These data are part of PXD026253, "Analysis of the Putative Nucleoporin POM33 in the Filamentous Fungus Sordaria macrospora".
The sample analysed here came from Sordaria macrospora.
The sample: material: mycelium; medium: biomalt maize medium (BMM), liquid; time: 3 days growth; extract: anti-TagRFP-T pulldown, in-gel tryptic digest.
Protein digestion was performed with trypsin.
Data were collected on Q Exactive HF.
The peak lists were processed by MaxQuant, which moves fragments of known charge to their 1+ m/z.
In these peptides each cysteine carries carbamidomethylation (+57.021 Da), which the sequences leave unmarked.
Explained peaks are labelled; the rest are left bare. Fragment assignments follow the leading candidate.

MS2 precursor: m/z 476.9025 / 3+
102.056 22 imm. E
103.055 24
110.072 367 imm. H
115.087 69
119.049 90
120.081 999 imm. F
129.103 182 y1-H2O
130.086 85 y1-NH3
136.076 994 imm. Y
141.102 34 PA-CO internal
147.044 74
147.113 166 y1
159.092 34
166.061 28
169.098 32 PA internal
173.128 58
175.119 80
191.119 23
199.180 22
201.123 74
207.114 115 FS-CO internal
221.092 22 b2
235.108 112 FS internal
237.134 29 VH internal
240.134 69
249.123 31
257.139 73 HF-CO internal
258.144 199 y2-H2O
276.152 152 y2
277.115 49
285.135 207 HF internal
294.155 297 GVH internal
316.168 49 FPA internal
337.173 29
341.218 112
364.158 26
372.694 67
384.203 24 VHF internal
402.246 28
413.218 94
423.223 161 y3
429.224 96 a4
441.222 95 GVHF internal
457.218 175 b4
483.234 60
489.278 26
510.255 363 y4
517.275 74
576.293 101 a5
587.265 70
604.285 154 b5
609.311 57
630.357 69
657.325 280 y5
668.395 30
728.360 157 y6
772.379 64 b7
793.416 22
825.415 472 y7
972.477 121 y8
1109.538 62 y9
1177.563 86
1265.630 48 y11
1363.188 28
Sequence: YGVHFPAFSFEK (0.99)
Mods: none; Order taken from the database: none